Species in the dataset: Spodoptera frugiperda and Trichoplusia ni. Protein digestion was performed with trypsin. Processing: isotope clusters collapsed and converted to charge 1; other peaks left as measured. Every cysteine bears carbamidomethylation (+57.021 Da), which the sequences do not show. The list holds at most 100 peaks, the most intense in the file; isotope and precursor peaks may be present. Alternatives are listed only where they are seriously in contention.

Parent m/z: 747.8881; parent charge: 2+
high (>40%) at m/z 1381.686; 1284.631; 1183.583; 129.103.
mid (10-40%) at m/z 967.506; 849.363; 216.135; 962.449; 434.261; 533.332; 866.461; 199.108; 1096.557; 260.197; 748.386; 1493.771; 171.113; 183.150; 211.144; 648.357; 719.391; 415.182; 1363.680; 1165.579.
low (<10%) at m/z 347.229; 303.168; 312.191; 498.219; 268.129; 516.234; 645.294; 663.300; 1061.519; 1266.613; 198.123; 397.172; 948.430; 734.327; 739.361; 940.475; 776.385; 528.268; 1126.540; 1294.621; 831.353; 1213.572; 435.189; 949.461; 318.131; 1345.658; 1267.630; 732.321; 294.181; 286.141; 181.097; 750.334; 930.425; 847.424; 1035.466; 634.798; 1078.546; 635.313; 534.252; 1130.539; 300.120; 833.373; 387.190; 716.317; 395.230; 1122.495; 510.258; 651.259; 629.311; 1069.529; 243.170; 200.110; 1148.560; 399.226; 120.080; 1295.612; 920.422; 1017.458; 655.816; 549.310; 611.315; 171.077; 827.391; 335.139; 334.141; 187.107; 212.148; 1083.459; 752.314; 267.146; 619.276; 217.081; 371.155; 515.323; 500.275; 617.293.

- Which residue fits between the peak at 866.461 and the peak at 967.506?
  The interval measures 101.045 and matches threonine (T), residue mass 101.048.

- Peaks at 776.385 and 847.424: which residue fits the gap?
  Gap of 71.039 observed, consistent with residue mass 71.037 for alanine (A).

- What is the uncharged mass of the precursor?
  1493.762 Da, from (m/z − 1.00728) × 2.

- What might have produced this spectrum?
  IPTSETFADVSSKL
Certainty: very strong, 99%

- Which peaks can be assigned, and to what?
  260.197 [y2+], 347.229 [y3+], 434.261 [y4+], 533.332 [y5+], 648.357 [y6+], 719.391 [y7+], 866.461 [y8+], 967.506 [y9+], 1096.557 [y10+], 1183.583 [y11+], 1284.631 [y12+], 1381.686 [y13+], 211.144 [b2+], 312.191 [b3+], 399.226 [b4+], 528.268 [b5+], 629.311 [b6+], 776.385 [b7+], 847.424 [b8+], 962.449 [b9+], 1061.519 [b10+], 1148.560 [b11+], 1363.680 [b13+], 243.170 [y2-NH3+], 515.323 [y5-H2O+], 1078.546 [y10-H2O+], 1165.579 [y11-H2O+], 1266.613 [y12-H2O+], 294.181 [b3-H2O+], 510.258 [b5-H2O+], 1130.539 [b11-H2O+], 1345.658 [b13-H2O+], 183.150 [a2+], 500.275 [a5+], 748.386 [a7+], 171.113 [PT-CO internal], 181.097 [PT-H2O internal], 187.107 [VS internal], 198.123 [SK-H2O internal], 199.108 [PT internal], 216.135 [SK internal], 217.081 [SE internal], 268.129 [PTS-H2O internal], 286.141 [PTS internal], 300.120 [TSE-H2O internal], 303.168 [SSK internal], 318.131 [TSE internal], 334.141 [FAD internal], 415.182 [PTSE internal], 435.189 [TFAD internal], 516.234 [PTSET internal], 663.300 [PTSETF internal], 120.080 [immonium F], 200.110 [PT internal M+1], 212.148 [b2+ M+1]

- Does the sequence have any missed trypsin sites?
  It contains 1, located after K13.

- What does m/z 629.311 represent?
  That peak, m/z 629.311, is b6+: the first 6 residues (IPTSET), charge 1+.

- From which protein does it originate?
  Isochorismatase domain-containing protein 1-like isoform X2 (LOC113504084, A0A7E5WMS2, Trichoplusia ni), residues 190 to 203.

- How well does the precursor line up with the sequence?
  From the calculated m/z, 747.8879, an error of +0.2 ppm follows.